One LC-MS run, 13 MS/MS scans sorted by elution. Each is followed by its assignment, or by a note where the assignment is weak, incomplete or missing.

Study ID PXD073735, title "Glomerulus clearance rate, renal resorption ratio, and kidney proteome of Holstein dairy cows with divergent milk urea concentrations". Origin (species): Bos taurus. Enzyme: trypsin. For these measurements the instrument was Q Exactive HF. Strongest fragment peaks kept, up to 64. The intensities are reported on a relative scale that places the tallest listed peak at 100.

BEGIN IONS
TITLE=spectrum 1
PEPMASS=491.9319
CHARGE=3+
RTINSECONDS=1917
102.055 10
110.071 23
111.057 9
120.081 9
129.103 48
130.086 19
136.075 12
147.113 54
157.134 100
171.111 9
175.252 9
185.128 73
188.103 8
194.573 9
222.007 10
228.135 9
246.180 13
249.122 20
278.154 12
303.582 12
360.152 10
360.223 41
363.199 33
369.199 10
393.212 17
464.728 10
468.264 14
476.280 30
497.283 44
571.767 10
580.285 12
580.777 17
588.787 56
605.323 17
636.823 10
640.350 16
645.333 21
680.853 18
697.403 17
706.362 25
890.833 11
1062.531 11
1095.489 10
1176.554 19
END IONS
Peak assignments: 157.134 -> a2+; 185.128 -> b2+; 588.787 -> y12++; 147.113 -> y1+; 129.103 -> y1-H2O+; 497.283 -> y5+; 360.223 -> y4+; 110.071 -> H immonium; 645.333 -> y13++; 130.086 -> y1-NH3+; 1176.554 -> y12+; 680.853 -> y14++; 697.403 -> y7+; 246.180 -> y2+; 580.285 -> y12-NH3++; 1062.531 -> y11+; 636.823 -> y13-NH3++; 228.135 -> int. IN
Interpretation: LAINN[Ammonia-loss]GPNSLHGGVK
Est. probability: 30%
Alternatives: LAINNGPN[Ammonia-loss]SLHGGVK (30%); LAIN[Ammonia-loss]NGPNSLHGGVK (10%)
The fragments leave the site open.

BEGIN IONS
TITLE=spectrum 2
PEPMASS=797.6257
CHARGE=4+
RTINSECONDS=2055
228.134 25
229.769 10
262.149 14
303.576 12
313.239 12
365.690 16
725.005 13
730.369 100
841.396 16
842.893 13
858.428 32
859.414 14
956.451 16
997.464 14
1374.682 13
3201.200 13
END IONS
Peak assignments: 730.369 -> y6+; 858.428 -> y7+; 228.134 -> b2+; 841.396 -> y7-NH3+; 365.690 -> y6++; 262.149 -> y2+
Interpretation: VQLGKDSQHQGPYTDGAQM[Oxidation]N[Deamidated]GVQPEEISR at M+1
Est. probability: 30%
Alternatives: VQLGKDSQHQGPYTDGAQ[Deamidated]M[Oxidation]NGVQPEEISR at M+1 (10%); VQLGKDSQHQ[Deamidated]GPYTDGAQM[Oxidation]NGVQPEEISR at M+1 (10%); VQLGKDSQ[Deamidated]HQGPYTDGAQM[Oxidation]NGVQPEEISR at M+1 (10%)

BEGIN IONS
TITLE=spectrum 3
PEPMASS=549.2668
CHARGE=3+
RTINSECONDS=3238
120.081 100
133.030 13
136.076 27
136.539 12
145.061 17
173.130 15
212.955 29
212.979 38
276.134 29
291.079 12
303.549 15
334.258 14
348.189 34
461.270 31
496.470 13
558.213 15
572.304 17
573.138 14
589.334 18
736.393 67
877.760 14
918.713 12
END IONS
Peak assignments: 120.081 -> F immonium; 736.393 -> y6+; 348.189 -> y3+; 461.270 -> y4+; 276.134 -> int. FQ; 136.076 -> Y immonium; 589.334 -> y5+; 572.304 -> y5-NH3+; 145.061 -> b2+; 558.213 -> b6-H2O+
Interpretation: GSQSTDYGIFQINSK at M+1
Est. probability: 90%
Elemental formula: C71H109N19O26 | Calculated mass: 1643.7791 Da | Organism: Bos taurus

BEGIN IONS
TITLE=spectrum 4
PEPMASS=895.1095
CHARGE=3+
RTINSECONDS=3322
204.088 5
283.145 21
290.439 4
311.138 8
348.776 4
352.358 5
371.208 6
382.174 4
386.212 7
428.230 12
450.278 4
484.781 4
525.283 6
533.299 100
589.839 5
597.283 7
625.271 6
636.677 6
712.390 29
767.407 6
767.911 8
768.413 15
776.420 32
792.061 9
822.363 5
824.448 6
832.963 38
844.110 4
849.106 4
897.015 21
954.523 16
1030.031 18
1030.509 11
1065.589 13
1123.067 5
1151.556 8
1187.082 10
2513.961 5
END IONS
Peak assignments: 533.299 -> y9++; 832.963 -> y15++; 776.420 -> y14++; 712.390 -> y13++; 283.145 -> a2+; 897.015 -> y16++; 1030.031 -> y18++; 954.523 -> y17++; 768.413 -> y14-NH3++ M+1; 1065.589 -> y9+; 428.230 -> y7++; 1187.082 -> y21++; 311.138 -> b2+; 1151.556 -> y20++; 767.911 -> y14-NH3++; 386.212 -> y3+; 597.283 -> a5+; 824.448 -> y15-NH3++; 371.208 -> y6++; 767.407 -> y14-H2O++; 525.283 -> y4-NH3+; 625.271 -> b5+; 1123.067 -> y19++; 589.839 -> y10++; 382.174 -> b3+
Interpretation: YFAGWC[Trioxidation]DKIQGSTIPINQARPNR
Est. probability: 90%
Elemental formula: C117H179N35O36S | Calculated mass: 2682.2973 Da

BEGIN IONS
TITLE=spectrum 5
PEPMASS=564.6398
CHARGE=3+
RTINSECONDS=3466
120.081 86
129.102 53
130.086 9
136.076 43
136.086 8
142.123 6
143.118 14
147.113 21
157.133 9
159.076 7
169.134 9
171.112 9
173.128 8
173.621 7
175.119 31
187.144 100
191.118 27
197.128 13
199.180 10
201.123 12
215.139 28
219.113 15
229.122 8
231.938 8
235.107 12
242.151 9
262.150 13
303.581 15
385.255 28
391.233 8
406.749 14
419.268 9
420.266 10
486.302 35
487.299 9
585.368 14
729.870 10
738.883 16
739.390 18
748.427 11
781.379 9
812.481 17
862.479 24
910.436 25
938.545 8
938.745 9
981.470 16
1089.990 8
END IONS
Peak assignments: 187.144 -> a2+; 136.076 -> Y immonium; 486.302 -> y4+; 175.119 -> y1+; 215.139 -> b2+; 385.255 -> y3+; 862.479 -> y7+; 739.390 -> y12++ M+1; 738.883 -> y12++; 585.368 -> y5+; 197.128 -> b2-H2O+; 748.427 -> y6+; 729.870 -> y12-H2O++
Interpretation: TLEDIEKNYVTPLR at M+1
Est. probability: 99%
Elemental formula: C75H123N19O25 | Calculated mass: 1689.8938 Da | Organism: Bos taurus

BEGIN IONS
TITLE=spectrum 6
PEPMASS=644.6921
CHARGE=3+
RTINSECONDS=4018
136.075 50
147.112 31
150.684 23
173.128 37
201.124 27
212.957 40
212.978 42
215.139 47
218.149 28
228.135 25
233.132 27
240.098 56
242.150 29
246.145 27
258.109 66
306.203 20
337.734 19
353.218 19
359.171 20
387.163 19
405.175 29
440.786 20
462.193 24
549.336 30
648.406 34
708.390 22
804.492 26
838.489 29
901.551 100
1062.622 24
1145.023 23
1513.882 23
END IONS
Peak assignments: 901.551 -> y9+; 258.109 -> b2+; 240.098 -> b2-H2O+; 648.406 -> y6+; 147.112 -> y1+; 549.336 -> y5+; 405.175 -> b3+; 218.149 -> y2+; 201.124 -> y2-NH3+; 804.492 -> y8+; 462.193 -> b4+; 353.218 -> int. PGVV; 387.163 -> b3-H2O+
Interpretation: [Formyl]-QTFGEAIKQPGVVFIAAK
Est. probability: 90%
Elemental formula: C90H142N22O25 | Calculated mass: 1931.0516 Da

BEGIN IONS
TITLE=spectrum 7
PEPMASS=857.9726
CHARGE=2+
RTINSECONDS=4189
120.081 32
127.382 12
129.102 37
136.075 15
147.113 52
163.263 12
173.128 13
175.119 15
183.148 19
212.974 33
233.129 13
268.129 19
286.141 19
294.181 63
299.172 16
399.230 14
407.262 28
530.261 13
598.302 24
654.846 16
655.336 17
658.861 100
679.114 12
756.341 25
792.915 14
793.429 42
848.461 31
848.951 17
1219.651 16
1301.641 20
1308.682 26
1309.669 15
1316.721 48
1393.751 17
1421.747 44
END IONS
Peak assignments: 658.861 -> y12++; 294.181 -> y2+; 147.113 -> y1+; 1316.721 -> y12+; 1421.747 -> b14+; 129.102 -> y1-H2O+; 120.081 -> F immonium; 407.262 -> y3+; 1308.682 -> b13+; 268.129 -> b3-H2O+; 286.141 -> b3+; 848.951 -> p-H2O++; 1219.651 -> y11+; 399.230 -> b4+
Interpretation: TSPLPPGPSPEIIIFK plus a sodium ion in place of a proton (+21.982 Da), site not determined
Est. probability: 40%

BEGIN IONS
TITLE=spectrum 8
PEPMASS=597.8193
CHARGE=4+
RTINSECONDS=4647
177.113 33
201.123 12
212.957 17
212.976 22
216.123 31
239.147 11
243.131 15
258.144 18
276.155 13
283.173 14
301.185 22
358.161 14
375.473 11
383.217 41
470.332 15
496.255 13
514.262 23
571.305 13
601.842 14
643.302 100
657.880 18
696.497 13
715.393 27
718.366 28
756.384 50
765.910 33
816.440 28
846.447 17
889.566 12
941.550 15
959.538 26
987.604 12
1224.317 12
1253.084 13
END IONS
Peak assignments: 643.302 -> b5+; 756.384 -> b6+; 765.910 -> y13++; 718.366 -> y6+; 816.440 -> y14++; 715.393 -> y12++; 959.538 -> y8+; 514.262 -> b4+; 258.144 -> y2-H2O+; 657.880 -> y11++; 846.447 -> y7+; 358.161 -> int. VEE; 496.255 -> b4-H2O+; 276.155 -> y2+
Interpretation: ERVEELTTDLEILKAEIEEK at M+1
Est. probability: 99%
Elemental formula: C103H175N25O39 | Calculated mass: 2386.2479 Da | Organism: Bos taurus

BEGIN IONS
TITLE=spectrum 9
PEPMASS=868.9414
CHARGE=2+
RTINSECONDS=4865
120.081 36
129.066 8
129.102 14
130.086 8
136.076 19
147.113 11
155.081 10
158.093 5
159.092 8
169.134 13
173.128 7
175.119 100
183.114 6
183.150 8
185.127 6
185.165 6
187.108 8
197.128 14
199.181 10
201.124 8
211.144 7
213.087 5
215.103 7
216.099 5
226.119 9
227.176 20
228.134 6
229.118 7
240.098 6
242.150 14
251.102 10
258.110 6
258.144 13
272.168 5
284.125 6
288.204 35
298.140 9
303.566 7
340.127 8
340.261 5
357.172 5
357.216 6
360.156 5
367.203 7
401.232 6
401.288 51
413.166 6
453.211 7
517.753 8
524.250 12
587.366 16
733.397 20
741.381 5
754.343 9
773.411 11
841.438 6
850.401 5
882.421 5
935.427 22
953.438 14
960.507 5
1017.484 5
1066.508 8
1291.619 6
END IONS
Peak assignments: 175.119 -> y1+; 401.288 -> y3+; 288.204 -> y2+; 587.366 -> y4+; 242.150 -> b2+; 258.144 -> int. SGL; 159.092 -> W immonium; 357.216 -> int. SGLV; 158.093 -> y1-NH3+
Interpretation: LQSGLVWTNC[Trioxidation]WLIR
Est. probability: 40%

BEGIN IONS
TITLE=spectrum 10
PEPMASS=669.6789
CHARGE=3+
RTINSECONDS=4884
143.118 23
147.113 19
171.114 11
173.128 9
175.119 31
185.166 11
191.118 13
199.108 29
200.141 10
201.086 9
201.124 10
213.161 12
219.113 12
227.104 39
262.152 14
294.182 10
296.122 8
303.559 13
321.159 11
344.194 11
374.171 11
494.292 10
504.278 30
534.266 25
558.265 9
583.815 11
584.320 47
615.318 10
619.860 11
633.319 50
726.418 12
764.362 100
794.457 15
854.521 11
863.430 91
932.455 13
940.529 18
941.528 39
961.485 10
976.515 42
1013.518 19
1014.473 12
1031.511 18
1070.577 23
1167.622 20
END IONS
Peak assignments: 764.362 -> y6+; 863.430 -> y7+; 633.319 -> y5+; 976.515 -> y8+; 175.119 -> y1+; 504.278 -> y4+; 143.118 -> int. GL-CO; 1031.511 -> b11+; 262.152 -> y2+; 932.455 -> b10+; 213.161 -> int. VL; 374.171 -> y6-NH3++; 185.166 -> int. VL-CO; 171.114 -> int. GL; 201.124 -> int. IS; 558.265 -> b7-H2O+; 173.128 -> int. IS-CO
Interpretation: GGSGLGFLENVLVMEEISR
Est. probability: 90%
Elemental formula: C87H143N23O29S | Calculated mass: 2006.0143 Da | Organism: Bos taurus

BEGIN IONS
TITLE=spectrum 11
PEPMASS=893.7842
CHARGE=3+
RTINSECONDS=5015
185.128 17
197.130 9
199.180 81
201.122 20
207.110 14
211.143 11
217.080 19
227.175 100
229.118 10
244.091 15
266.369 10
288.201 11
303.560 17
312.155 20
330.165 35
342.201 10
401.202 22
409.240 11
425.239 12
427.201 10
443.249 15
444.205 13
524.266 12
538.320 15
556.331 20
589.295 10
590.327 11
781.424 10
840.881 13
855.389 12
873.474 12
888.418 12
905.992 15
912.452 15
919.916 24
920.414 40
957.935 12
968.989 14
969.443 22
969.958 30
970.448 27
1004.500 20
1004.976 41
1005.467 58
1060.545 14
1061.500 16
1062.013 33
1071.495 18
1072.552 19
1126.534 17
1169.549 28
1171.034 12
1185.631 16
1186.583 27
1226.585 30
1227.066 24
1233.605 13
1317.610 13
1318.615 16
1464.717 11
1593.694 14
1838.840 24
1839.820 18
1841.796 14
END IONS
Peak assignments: 227.175 -> b2+; 199.180 -> a2+; 1004.976 -> y17++; 920.414 -> y15++ M+1; 330.165 -> int. ISE; 1169.549 -> y20++; 1186.583 -> y9+; 919.916 -> y15++; 1838.840 -> y15+; 969.443 -> y16++; 401.202 -> int. SEIA; 312.155 -> int. ISE-H2O; 556.331 -> b5+; 1126.534 -> b20-NH3++; 1318.615 -> y10+ M+1; 1061.500 -> y18++; 538.320 -> b5-H2O+; 443.249 -> int. LISE; 1593.694 -> y12+; 1317.610 -> y10+; 840.881 -> y13++; 524.266 -> y4+; 409.240 -> y3+; 781.424 -> y6+
Interpretation: LLISEIAVSASEFMFEETRDYVK at M+2
Est. probability: 99%
Elemental formula: C121H189N27O39S | Calculated mass: 2676.3357 Da | Organism: Bos taurus

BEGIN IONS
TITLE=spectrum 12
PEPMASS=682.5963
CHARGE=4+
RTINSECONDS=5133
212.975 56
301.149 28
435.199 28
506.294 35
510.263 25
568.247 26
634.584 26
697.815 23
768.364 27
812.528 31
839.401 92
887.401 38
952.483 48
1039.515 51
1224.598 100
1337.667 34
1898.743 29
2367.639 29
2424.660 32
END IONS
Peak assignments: 1224.598 -> y10+; 1337.667 -> b13+; 301.149 -> b3+; 435.199 -> y3+; 768.364 -> y6+
Interpretation: DGKITSGFGPIYTYQQSIVYAC[Propionamide]NK at M+3
Est. probability: 60%

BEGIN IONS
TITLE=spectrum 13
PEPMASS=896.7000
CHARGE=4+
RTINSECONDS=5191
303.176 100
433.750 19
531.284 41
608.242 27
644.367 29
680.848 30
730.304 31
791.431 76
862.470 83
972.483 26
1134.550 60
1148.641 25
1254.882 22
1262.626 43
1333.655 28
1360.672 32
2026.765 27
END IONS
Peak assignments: 303.176 -> y2+; 862.470 -> y7+; 791.431 -> y6+; 1262.626 -> y11+; 531.284 -> y4+; 1360.672 -> b13+; 730.304 -> b8+; 644.367 -> y5+; 1333.655 -> y12+
Interpretation: DGDSNAAVIQYLLLAEQGYEVAQSNAAFILDQR at M+1
Est. probability: 90%
Elemental formula: C157H244N42O54 | Calculated mass: 3581.7638 Da | Organism: Bos taurus